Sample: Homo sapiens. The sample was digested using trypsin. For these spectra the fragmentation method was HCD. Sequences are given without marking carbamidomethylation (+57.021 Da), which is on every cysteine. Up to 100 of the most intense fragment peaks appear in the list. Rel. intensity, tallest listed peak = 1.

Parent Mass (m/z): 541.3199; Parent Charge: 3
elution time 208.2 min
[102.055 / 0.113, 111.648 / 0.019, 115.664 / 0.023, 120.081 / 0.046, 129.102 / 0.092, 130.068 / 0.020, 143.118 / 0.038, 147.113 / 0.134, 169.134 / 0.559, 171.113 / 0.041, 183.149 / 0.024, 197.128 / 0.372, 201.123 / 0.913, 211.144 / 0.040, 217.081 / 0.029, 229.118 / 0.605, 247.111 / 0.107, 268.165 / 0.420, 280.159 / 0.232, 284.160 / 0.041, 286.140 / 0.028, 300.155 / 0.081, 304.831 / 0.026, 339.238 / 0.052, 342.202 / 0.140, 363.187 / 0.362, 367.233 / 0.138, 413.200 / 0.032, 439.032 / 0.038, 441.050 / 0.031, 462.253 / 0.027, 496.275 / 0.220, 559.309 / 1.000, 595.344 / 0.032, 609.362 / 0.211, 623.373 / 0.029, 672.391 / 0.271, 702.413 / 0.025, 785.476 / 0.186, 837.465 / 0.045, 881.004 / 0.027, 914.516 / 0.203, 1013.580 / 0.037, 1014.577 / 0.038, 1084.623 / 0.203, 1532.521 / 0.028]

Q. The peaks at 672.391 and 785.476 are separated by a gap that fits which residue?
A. The residue mass of leucine or isoleucine (L/I) is 113.084, which matches the gap of 113.085.

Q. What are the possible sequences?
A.
* DLLPVAVEILPVSEK (99%)

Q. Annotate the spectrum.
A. imm. E = 102.055; y1-H2O+ = 129.102; y2-NH3++ = 130.068; int(VA-CO) = 143.118; y1+ = 147.113; int(PV-CO) = 169.134; int(VA) = 171.113; int(LP-CO) = 183.149; int(PV) = 197.128; a2+ = 201.123; int(LP) = 211.144; int(SE) = 217.081; b2+ = 229.118; int(PVA) = 268.165; y5++ = 280.159; int(PVS) = 284.160; int(AVE) = 300.155; b3+ = 342.202; y3+ = 363.187; int(PVAV) = 367.233; int(PVSE) = 413.200; y4+ = 462.253; int(PVAVE) = 496.275; y5+ = 559.309; b6+ = 609.362; y6+ = 672.391; y7+ = 785.476; b8+ = 837.465; y8+ = 914.516; y9+ = 1013.580; y9+ M+1 = 1014.577; y10+ = 1084.623

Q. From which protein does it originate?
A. Helicase SRCAP (SRCAP, Q6ZRS2), residues 2584 to 2598.

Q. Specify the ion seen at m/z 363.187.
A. Assignment for m/z 363.187: y3+, i.e. the last 3 residues (SEK), charge 1+.

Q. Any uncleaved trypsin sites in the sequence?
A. No site was missed.

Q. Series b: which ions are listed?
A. b2, b3, b6 and b8.